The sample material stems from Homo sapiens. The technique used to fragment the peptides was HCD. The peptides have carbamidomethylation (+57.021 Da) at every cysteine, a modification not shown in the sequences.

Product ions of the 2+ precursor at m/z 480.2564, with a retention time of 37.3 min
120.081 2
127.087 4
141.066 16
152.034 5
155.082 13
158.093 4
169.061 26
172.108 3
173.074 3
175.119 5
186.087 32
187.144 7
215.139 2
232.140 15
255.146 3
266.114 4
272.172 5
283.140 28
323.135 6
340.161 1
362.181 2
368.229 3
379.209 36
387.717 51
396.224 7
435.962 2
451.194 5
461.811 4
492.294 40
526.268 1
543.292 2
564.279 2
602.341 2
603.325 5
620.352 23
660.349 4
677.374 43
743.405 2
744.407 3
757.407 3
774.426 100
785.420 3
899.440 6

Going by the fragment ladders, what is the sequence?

A precursor at m/z 480.2564 with charge 2+ means a neutral mass of 958.498 Da.

y-ion ladder, read starting at the C-terminus, from H2O plus a proton (19.018):
y1 175.119: +156.101 = R
y2 232.140: +57.021 = G
y3 379.209: +147.069 = F
y4 492.294: +113.085 = L/I
y5 620.352: +128.058 = Q
y6 677.374: +57.022 = G
y7 774.426: +97.052 = P
Last y ion to MH+: 185.08 = perhaps A + N, or G + Q (order unknown)

Take a proton (1.007) as the start and read the b series from the N-terminus:
b2 186.087: +185.080 = perhaps A + N, or G + Q (order unknown)
b3 283.140: +97.053 = P
b4 340.161: +57.021 = G

So far the sequence reads [185.080]PGQLFGR, with masses in place of the unread parts. I and L are not distinguished.

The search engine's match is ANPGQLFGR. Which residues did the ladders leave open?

The gap of 185.080 is AN, calculated 185.080.
The whole peptide comes to 958.498 Da, against 958.498 measured.

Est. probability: 99%
Peaks accounted for: 120.081 -> Imm-F; 127.087 -> int(PG-28); 155.082 -> int(PG); 158.093 -> a2; 169.061 -> b2-17; 175.119 -> y1; 186.087 -> b2; 232.140 -> y2; 255.146 -> a3; 266.114 -> b3-17; 283.140 -> b3; 323.135 -> b4-17; 340.161 -> b4; 362.181 -> y3-17; 379.209 -> y3; 387.717 -> y7^2; 396.224 -> int(PGQL); 451.194 -> b5-17; 492.294 -> y4; 543.292 -> int(PGQLF); 564.279 -> b6-17; 603.325 -> y5-17; 620.352 -> y5; 660.349 -> y6-17; 677.374 -> y6; 757.407 -> y7-17; 774.426 -> y7